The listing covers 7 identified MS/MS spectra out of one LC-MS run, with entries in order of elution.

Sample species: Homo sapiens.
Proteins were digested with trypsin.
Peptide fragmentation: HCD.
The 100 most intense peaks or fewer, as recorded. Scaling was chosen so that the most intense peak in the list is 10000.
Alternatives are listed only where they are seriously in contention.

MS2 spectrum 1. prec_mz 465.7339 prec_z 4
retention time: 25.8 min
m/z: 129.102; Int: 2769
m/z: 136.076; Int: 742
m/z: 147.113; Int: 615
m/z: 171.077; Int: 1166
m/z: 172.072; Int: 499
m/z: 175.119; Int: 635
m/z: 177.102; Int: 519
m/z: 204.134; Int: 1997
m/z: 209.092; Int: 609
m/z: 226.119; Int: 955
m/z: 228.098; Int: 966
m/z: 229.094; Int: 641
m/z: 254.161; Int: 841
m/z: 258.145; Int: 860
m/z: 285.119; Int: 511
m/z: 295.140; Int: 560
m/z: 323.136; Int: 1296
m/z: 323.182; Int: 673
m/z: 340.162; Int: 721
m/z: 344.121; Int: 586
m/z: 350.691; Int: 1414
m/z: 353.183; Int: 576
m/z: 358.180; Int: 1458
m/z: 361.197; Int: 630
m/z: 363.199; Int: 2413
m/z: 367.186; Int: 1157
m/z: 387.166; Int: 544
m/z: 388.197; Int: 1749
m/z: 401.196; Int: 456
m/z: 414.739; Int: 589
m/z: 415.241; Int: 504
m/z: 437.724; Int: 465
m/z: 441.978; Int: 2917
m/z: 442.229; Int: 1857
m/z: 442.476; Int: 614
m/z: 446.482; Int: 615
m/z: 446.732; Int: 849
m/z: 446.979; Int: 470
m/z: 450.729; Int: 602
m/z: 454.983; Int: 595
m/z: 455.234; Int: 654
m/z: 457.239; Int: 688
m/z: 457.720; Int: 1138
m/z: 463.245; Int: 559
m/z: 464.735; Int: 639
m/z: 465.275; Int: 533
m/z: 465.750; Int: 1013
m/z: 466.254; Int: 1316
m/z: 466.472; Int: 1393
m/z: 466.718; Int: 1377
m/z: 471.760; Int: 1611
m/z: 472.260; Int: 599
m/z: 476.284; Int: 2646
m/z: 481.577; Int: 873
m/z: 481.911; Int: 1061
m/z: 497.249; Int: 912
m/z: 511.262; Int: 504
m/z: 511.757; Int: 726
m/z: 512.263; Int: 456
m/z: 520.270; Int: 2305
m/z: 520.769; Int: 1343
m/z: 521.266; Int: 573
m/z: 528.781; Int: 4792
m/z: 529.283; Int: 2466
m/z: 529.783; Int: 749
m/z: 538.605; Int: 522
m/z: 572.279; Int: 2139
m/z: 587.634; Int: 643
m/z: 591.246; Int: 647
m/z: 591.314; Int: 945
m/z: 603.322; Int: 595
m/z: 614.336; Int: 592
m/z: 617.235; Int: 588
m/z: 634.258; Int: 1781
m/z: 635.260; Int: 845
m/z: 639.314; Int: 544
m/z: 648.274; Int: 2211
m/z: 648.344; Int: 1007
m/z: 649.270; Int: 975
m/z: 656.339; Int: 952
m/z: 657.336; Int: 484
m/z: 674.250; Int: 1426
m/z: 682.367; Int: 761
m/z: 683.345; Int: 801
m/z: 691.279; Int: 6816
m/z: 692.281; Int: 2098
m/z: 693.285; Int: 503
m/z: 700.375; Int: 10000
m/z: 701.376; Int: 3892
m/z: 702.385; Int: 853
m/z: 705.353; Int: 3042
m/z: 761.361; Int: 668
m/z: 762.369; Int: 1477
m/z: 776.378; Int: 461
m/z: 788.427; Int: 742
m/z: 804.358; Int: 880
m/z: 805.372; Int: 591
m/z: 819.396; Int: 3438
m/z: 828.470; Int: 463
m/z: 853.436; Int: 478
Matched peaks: y6+ at 700.375, b6+ at 691.279, y9++ at 528.781, y6+ iso1 at 701.376, y1-H2O+ at 129.102, y9++ iso1 at 529.283, y9-NH3++ at 520.270, b6+ iso1 at 692.281, y2+ at 204.134, b5+ at 634.258, y8++ at 471.760, b6-NH3+ at 674.250, y6++ at 350.691, y9-NH3++ iso1 at 520.769, int PQRD at 497.249, b7+ at 804.358, y6+ iso2 at 702.385, b5+ iso1 at 635.260, y6-NH3+ at 683.345, y6-H2O+ at 682.367, y9++ iso2 at 529.783, y1+ at 147.113, y8++ iso1 at 472.260, y5+ at 603.322, y7++ at 414.739, b5-NH3+ at 617.235, y9-NH3++ iso2 at 521.266, y8-NH3++ at 463.245, y7++ iso1 at 415.241, b6+ iso2 at 693.285, y7+ at 828.470
Ranked matches:
  [+43.0058]-GFRDDGLNNKPQRDGK, probability 0.99
Explained intensity: 45%

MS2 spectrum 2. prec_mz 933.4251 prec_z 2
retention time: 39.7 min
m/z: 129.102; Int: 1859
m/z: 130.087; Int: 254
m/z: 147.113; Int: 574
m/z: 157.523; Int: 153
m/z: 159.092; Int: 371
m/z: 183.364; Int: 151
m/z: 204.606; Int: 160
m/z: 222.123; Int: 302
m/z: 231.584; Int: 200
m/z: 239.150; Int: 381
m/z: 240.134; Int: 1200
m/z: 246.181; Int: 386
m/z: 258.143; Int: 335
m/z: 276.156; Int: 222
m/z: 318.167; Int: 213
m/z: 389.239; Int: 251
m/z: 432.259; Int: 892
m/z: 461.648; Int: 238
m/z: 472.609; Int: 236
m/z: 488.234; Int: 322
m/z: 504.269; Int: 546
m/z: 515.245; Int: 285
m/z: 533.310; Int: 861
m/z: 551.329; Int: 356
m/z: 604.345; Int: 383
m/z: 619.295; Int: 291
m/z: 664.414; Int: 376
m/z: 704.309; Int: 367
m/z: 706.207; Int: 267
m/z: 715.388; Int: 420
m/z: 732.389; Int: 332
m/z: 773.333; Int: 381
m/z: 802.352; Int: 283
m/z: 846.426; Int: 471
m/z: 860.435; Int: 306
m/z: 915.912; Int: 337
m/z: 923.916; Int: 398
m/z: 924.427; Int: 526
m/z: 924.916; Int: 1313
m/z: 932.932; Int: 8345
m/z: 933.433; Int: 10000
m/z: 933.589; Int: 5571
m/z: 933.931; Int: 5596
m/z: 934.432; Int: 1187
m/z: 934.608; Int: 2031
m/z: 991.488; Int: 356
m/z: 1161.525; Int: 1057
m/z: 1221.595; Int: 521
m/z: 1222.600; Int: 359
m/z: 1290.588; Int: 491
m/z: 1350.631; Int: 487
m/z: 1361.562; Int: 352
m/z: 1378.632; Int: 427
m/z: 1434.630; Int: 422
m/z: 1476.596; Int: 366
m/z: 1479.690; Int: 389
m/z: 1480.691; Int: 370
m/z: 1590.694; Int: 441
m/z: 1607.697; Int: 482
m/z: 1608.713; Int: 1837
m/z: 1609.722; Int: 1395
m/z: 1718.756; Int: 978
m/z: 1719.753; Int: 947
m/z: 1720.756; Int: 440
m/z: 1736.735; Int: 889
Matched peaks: y1-H2O+ at 129.102, y13+ at 1608.713, y13+ iso1 at 1609.722, b2-NH3+ at 240.134, b14+ at 1718.756, b14+ iso1 at 1719.753, y3+ at 432.259, y4+ at 533.310, y1+ at 147.113, prec-NH3++ at 924.427, y10+ at 1221.595, y11+ at 1350.631, y13-H2O+ at 1590.694, b14+ iso2 at 1720.756, y6-NH3+ at 715.388, prec-H2O++ at 923.916, y12+ at 1479.690, y2+ at 246.181, y5+ at 604.345, b2-H2O+ at 239.150, b6+ at 773.333, W immonium at 159.092, y12+ iso1 at 1480.691, y10+ iso1 at 1222.600, y8+ at 991.488, y6+ at 732.389, b4+ at 515.245, y1-NH3+ at 130.087
Ranked matches:
  KQEEEETMQQATWVK as its M+1 isotope, probability 0.90
Explained intensity: 29%
Probable co-eluting peptide: KETESEAEDNLDDLEK (2+), giving b2+ at 258.143, y2+ at 276.156, y3+ at 389.239, b4+ at 488.234, y4+ at 504.269, y5+ at 619.295, b6+ at 704.309, y10+ at 1161.525, b12+ at 1361.562, b13+ at 1476.596, y14+ at 1607.697, y15+ at 1736.735

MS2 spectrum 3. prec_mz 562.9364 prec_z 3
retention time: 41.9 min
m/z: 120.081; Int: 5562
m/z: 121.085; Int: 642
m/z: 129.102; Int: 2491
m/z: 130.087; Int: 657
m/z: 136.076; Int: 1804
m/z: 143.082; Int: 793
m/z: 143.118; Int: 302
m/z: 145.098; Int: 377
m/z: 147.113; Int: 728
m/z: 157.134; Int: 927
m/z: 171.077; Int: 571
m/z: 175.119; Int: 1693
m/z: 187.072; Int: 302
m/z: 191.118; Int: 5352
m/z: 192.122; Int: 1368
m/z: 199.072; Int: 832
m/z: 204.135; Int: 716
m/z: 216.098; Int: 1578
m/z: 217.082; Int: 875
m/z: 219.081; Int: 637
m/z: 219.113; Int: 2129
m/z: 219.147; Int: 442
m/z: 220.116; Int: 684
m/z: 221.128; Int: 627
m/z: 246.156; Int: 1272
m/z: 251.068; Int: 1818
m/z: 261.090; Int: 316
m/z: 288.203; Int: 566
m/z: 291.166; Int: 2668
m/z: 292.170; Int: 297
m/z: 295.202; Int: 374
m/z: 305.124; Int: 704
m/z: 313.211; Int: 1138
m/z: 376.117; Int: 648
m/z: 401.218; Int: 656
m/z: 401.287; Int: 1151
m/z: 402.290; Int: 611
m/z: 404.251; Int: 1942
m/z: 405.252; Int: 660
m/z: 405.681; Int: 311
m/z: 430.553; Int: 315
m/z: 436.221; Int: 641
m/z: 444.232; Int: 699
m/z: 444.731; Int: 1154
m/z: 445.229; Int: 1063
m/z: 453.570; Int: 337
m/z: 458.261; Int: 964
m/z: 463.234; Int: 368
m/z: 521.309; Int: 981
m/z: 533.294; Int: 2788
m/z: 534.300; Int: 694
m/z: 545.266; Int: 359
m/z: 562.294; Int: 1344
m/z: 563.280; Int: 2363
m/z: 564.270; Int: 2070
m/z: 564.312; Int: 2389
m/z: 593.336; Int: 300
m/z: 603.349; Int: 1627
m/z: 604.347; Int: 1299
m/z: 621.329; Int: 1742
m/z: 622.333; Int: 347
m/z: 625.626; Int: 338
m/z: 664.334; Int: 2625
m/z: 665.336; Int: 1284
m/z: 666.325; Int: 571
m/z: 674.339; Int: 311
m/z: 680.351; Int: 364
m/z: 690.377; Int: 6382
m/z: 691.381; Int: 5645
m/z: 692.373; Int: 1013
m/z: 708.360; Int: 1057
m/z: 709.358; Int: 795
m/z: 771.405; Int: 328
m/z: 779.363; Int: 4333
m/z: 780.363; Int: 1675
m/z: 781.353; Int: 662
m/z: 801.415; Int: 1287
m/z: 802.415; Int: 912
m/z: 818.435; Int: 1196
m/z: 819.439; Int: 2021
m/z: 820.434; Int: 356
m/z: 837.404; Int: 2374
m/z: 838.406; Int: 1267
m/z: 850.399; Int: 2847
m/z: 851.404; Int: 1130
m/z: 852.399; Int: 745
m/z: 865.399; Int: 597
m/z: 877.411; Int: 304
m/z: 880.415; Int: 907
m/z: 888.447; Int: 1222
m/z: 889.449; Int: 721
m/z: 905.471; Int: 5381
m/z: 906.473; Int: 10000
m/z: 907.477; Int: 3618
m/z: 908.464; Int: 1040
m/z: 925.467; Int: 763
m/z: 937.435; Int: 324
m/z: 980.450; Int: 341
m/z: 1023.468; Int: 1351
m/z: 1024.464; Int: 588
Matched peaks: y7+ at 779.363, y8+ at 850.399, y5+ at 533.294, y3+ at 291.166, y6+ at 664.334, y1-H2O+ at 129.102, b7+ at 837.404, y4+ at 404.251, Y immonium at 136.076, b5+ at 621.329, y7+ iso1 at 780.363, b9+ at 1023.468, y6+ iso1 at 665.336, b7+ iso1 at 838.406, y8+ iso1 at 851.404, b6+ at 708.360, b4+ at 458.261, b6+ iso1 at 709.358, y8+ iso2 at 852.399, y1+ at 147.113, y2+ at 204.135, y5+ iso1 at 534.300, y4+ iso1 at 405.252, y1-NH3+ at 130.087, int DME at 376.117, b9+ iso1 at 1024.464, b5+ iso1 at 622.333, y3+ iso1 at 292.170
Ranked matches:
  KISEYSEADMELSGK, probability 0.99
Explained intensity: 29%

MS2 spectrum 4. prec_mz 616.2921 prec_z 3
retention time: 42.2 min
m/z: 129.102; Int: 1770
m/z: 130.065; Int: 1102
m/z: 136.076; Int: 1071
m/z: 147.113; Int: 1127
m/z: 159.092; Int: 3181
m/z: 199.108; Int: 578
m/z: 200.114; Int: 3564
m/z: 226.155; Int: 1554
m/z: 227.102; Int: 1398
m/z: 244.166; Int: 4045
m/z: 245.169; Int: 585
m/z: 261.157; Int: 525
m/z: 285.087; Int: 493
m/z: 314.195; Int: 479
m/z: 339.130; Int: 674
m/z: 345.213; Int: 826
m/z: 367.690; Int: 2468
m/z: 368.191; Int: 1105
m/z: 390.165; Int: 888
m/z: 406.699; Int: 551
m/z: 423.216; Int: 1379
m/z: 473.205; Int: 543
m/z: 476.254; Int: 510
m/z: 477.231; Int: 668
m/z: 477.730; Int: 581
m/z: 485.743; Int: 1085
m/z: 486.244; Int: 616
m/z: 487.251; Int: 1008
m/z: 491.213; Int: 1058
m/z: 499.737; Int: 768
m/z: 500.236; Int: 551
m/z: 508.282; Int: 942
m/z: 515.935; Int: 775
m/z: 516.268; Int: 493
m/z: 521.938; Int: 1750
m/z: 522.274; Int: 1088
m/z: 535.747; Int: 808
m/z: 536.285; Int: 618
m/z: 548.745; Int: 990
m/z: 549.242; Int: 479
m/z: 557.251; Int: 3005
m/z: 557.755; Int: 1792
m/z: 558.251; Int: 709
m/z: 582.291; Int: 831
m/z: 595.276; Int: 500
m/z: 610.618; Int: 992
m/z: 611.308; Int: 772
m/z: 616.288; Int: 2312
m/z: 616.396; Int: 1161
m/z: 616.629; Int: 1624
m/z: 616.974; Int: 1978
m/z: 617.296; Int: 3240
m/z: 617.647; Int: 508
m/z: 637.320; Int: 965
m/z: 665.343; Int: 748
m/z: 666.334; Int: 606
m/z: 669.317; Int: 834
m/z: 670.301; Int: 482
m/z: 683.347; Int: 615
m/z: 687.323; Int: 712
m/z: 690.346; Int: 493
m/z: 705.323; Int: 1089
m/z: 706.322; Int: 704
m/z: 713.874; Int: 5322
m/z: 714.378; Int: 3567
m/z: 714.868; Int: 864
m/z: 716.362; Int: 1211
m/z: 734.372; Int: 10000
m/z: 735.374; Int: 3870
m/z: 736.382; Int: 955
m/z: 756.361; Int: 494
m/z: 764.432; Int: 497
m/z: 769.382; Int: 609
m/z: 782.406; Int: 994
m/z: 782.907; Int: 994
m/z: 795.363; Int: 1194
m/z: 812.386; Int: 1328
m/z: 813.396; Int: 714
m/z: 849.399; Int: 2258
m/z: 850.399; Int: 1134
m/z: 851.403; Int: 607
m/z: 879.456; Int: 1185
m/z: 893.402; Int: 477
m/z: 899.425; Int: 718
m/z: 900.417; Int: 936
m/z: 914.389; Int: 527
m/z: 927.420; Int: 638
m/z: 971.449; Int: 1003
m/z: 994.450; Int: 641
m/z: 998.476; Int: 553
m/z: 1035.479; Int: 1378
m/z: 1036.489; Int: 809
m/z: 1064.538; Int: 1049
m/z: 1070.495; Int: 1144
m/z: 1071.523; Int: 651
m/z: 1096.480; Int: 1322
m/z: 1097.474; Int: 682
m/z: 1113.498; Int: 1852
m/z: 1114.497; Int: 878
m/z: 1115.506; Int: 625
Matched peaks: y6+ at 734.372, y2+ at 244.166, y6+ iso1 at 735.374, b1+ at 200.114, W immonium at 159.092, b8++ at 557.251, y6++ at 367.690, prec+++ at 616.288, y7+ at 849.399, b8+ at 1113.498, b8++ iso1 at 557.755, y1-H2O+ at 129.102, y2-H2O+ at 226.155, int PE at 227.102, y8+ at 1035.479, b6+ at 812.386, b8-NH3+ at 1096.480, y6-H2O+ at 716.362, b6-NH3+ at 795.363, y7+ iso1 at 850.399, y1+ at 147.113, y6++ iso1 at 368.191, Y immonium at 136.076, int PEYT at 491.213, prec-NH3+++ at 610.618, y5+ at 637.320, y6+ iso2 at 736.382, y4+ at 508.282, int PEY at 390.165, b8+ iso1 at 1114.497, y3+ at 345.213, y8+ iso1 at 1036.489, b7++ at 499.737, b5-H2O+ at 665.343, b6+ iso1 at 813.396, b8++ iso2 at 558.251, b8-NH3+ iso1 at 1097.474, b8+ iso2 at 1115.506, b5+ at 683.347, y7+ iso2 at 851.403, y2+ iso1 at 245.169, int TP at 199.108, b7+ at 998.476, b7++ iso1 at 500.236, b6++ at 406.699, b10++ at 670.301
Ranked matches:
  [+43.0058]-RPKEEEWDPEYTPK, probability 0.99
Explained intensity: 57%

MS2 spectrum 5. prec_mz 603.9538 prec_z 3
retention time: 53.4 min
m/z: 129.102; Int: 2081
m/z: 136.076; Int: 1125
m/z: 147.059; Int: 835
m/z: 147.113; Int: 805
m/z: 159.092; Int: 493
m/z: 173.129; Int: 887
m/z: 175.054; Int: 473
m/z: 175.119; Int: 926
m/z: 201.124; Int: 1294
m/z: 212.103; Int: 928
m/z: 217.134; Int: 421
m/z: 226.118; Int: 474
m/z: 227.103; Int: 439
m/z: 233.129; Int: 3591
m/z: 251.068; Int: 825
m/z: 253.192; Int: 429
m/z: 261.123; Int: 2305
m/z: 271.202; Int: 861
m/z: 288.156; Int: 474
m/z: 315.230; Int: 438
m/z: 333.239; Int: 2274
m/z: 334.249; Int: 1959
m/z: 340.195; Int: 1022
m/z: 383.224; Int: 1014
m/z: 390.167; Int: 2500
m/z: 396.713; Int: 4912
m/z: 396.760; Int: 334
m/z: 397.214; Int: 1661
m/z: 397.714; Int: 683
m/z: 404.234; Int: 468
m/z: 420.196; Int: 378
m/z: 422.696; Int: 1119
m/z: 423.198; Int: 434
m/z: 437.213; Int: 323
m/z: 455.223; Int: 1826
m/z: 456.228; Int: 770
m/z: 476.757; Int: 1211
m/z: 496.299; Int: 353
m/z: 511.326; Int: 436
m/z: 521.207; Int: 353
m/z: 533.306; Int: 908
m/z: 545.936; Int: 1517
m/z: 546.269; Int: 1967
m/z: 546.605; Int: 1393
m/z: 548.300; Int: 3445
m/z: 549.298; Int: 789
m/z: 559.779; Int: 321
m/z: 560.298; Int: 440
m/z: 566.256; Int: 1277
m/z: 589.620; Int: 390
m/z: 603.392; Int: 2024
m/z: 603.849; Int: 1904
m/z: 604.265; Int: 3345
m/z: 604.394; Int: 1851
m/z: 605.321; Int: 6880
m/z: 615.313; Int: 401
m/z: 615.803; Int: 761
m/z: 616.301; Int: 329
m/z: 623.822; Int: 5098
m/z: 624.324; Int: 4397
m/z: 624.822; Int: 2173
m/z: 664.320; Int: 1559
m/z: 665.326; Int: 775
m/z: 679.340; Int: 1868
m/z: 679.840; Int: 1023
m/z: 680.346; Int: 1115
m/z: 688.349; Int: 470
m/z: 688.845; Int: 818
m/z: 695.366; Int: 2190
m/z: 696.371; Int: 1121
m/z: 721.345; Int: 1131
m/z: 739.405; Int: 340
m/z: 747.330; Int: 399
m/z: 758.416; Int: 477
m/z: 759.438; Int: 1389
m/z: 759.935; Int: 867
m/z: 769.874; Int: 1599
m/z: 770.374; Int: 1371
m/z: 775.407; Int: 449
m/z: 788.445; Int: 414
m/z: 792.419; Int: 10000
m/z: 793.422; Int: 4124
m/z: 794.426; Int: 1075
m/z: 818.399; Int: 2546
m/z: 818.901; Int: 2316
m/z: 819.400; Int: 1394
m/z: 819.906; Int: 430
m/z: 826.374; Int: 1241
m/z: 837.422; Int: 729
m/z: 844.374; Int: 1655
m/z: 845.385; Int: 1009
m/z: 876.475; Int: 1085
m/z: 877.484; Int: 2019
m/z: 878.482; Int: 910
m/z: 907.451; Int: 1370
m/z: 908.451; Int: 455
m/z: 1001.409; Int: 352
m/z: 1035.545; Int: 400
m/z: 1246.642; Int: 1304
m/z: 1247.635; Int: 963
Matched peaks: y7+ at 792.419, y11++ at 623.822, y7++ at 396.713, y11++ iso1 at 624.324, y7+ iso1 at 793.422, y5+ at 548.300, y14++ at 818.399, int PYE at 390.167, y14++ iso1 at 818.901, y6+ at 695.366, y11++ iso2 at 624.822, y1-H2O+ at 129.102, y14+++ iso1 at 546.269, y12-H2O++ at 679.340, int PNKD at 455.223, y7++ iso1 at 397.214, y13++ at 769.874, y14+++ at 545.936, y14++ iso2 at 819.400, y14+++ iso2 at 546.605, y13++ iso1 at 770.374, y8+ at 907.451, y11+ at 1246.642, Y immonium at 136.076, y6+ iso1 at 696.371, y12-H2O++ iso2 at 680.346, y7+ iso2 at 794.426, y12-H2O++ iso1 at 679.840, y11+ iso1 at 1247.635, a1+ at 147.059, y1+ at 147.113, int PNKD iso1 at 456.228, y7++ iso2 at 397.714, b1+ at 175.054, y12++ at 688.349, y8+ iso1 at 908.451, y14++ iso3 at 819.906, y11-NH3++ at 615.313, y9+ at 1035.545, b8-NH3+ at 1001.409
Ranked matches:
  [+43.0058]-MPYEPNKDPFGGMRK, probability 0.99
Explained intensity: 54%

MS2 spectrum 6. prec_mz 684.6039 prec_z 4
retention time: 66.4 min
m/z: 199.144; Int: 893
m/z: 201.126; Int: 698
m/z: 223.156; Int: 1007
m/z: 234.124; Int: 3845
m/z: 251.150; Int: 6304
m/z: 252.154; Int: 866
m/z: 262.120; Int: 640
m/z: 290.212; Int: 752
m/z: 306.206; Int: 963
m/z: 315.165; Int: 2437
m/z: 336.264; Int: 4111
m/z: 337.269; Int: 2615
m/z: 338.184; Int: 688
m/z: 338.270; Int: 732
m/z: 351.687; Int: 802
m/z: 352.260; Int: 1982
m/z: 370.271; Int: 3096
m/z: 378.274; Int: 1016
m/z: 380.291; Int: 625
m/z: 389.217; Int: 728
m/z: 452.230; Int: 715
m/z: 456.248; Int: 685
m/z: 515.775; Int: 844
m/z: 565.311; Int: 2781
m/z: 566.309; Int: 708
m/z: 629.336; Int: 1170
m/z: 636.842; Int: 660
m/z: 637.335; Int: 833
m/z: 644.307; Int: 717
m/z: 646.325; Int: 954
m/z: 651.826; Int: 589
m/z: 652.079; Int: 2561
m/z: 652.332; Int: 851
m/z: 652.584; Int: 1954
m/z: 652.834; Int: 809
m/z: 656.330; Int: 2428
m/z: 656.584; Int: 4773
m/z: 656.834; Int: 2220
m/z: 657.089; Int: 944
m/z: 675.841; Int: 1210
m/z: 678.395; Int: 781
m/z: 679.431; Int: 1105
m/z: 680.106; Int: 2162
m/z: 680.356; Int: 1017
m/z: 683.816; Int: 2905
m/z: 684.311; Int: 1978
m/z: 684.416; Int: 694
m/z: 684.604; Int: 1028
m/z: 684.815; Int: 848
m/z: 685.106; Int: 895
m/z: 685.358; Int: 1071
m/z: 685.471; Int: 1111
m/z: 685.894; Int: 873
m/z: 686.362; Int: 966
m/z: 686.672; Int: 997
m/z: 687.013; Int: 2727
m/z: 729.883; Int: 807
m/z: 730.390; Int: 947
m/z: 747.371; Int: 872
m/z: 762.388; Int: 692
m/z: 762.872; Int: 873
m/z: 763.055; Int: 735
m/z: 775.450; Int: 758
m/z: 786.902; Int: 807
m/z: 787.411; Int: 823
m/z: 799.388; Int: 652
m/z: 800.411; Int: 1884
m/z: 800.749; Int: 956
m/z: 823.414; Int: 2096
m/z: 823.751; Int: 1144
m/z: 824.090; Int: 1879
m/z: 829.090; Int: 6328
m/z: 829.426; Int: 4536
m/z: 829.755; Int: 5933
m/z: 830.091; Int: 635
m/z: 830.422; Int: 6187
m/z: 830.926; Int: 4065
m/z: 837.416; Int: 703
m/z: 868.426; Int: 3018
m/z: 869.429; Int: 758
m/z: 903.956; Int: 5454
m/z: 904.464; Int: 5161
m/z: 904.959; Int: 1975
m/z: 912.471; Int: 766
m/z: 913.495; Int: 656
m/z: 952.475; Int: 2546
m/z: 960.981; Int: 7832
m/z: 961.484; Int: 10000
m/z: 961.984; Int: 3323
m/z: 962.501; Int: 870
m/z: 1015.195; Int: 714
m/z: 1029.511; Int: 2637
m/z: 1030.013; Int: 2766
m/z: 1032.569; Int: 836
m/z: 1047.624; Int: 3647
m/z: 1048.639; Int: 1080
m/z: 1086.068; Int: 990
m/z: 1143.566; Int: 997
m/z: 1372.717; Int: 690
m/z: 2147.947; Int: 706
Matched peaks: y16++ iso1 at 961.484, y16++ at 960.981, y21+++ at 829.090, b2+ at 251.150, y14++ at 830.422, y21+++ iso2 at 829.755, b16++ at 903.956, b16++ iso1 at 904.464, y22++++ iso1 at 656.584, y21+++ iso1 at 829.426, y14++ iso1 at 830.926, int NF-CO at 234.124, y16++ iso2 at 961.984, b5+ at 565.311, y17++ iso1 at 1030.013, y17++ at 1029.511, y16-NH3++ at 952.475, int SIN at 315.165, y22++++ at 656.330, y22++++ iso2 at 656.834, prec-H2O++++ at 680.106, b16++ iso2 at 904.959, prec++++ at 684.604, prec-NH3++++ at 680.356, a2+ at 223.156, y17+++ at 686.672, y18++ at 1086.068, y12++ iso1 at 730.390, y22++++ iso3 at 657.089, b2+ iso1 at 252.154, y8++ at 515.775, y12++ at 729.883, y13++ at 786.902, y5++ at 351.687, b6+ at 678.395, b8-NH3+ at 912.471, int SI at 201.126, y19+++ at 762.388, b3+ at 338.184, b8-H2O++ at 456.248, y10++ at 636.842, y6-NH3+ at 799.388, int NF at 262.120, y21+++ iso3 at 830.091
Ranked matches:
  IHSINLHNFSNSVLETLNEQRNR, probability 0.99
Explained intensity: 61%

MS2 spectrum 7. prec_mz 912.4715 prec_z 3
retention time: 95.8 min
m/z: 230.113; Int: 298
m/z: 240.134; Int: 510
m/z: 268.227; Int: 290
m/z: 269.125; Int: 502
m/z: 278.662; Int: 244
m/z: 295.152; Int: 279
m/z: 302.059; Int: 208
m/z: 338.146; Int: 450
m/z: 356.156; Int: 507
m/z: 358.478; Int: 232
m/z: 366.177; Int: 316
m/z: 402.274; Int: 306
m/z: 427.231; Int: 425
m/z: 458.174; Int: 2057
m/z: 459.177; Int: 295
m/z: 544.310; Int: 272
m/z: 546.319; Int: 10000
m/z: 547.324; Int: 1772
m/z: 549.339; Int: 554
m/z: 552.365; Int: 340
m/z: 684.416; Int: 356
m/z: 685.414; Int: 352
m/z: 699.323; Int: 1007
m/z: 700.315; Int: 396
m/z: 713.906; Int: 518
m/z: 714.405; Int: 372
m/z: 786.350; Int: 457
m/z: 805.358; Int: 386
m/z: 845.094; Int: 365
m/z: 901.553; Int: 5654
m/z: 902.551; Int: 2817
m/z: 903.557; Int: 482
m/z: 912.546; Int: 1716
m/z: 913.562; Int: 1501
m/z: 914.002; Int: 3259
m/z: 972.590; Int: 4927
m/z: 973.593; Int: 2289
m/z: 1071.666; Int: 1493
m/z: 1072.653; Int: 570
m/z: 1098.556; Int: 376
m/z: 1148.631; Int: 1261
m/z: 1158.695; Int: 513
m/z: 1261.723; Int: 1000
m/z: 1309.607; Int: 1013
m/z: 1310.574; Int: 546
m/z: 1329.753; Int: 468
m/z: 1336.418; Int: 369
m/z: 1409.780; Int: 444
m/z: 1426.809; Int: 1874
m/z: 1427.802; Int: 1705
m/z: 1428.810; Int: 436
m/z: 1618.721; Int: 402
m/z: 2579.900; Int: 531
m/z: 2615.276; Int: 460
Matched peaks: y9+ at 901.553, y10+ at 972.590, y9+ iso1 at 902.551, y10+ iso1 at 973.593, b3+ at 458.174, y15+ at 1426.809, y15+ iso1 at 1427.802, y11+ at 1071.666, b10+ at 1309.607, b5+ at 699.323, y5+ at 549.339, y15++ at 713.906, y12+ at 1158.695, int APA at 240.134, int PGNS at 356.156, int PGN at 269.125, y9+ iso2 at 903.557, y14+ at 1329.753, b6+ at 786.350, y15-NH3+ at 1409.780, y15+ iso2 at 1428.810, y15++ iso1 at 714.405, y4+ at 402.274, int TQ at 230.113, b3+ iso1 at 459.177
Ranked matches:
  FYM[+15.9949]IQSFTQFPGNSVAPAALFLAAK, probability 0.90
Explained intensity: 52%